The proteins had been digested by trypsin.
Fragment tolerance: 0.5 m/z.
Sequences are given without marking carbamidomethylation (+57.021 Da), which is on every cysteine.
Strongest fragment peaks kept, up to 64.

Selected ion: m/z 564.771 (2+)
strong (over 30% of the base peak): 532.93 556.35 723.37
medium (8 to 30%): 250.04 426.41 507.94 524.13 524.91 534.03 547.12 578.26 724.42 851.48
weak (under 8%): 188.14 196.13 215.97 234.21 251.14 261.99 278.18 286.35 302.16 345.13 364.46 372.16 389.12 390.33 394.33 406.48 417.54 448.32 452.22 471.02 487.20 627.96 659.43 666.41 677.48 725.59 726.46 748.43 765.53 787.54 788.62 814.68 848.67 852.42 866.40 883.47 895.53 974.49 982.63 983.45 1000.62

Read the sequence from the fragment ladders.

Precursor m/z 564.771 at 2+ works out to 1127.527 Da neutral mass.

Series: y; read from: C-terminus; start: water plus a proton (19.018):
y2 234.21: +215.19 = a gap that could be K/Q + S, or N + T
y4 452.22: +218.01 = a gap that could be A + F, or A + M(+15.99), or M + S
y6 666.41: +214.19 = a gap that could be D + V, or L/I + T
y7 723.37: +56.96 = G
y8 851.48: +128.11 = K/Q
From: last y ion; to: whole peptide (MH+); difference: 277.05 = a gap that could be N + Y

b ladder from the N-terminus, baseline proton = 1.007:
b2 278.18: +277.17 = a gap that could be N + Y
b 578.26: +300.08 = a gap that could be H + Y, or N + W
b 677.48: +99.22 = V
b 748.43: +70.95 = A
(MH+ - H2O) less the final b ion: 362.09 = an unread stretch

Given the precursor mass, the b ion at 578.26 and the y ion at 666.41 break bonds that are 115.13 apart: D
Given the precursor mass, the b ion at 748.43 and the y ion at 234.21 break bonds that are 146.90 apart: a gap consistent with F, or M(+15.99)

Result: {277.17}(K/Q)GDVA{146.90}{215.19}, incomplete where a mass is shown.

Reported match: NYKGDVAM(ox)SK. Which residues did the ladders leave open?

The gap of 277.17 is NY, calculated 277.106.
The gap of 146.90 is M(ox), calculated 147.035.
The gap of 215.19 is SK, calculated 215.127.
The whole peptide comes to 1127.528 Da, against 1127.527 measured.

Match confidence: 99%
Fragment annotation:
mz,ion
234.21,y(2)
250.04,a(2)
278.18,b(2)
389.12,b(3)-NH3
426.41,y(8)(2+)
452.22,y(4)
507.94,y(9)(2+)
578.26,b(5)
659.43,b(6)-H2O
666.41,y(6)
677.48,b(6)
723.37,y(7)
724.42,y(7) iso1
748.43,b(7)
851.48,y(8)
852.42,y(8) iso1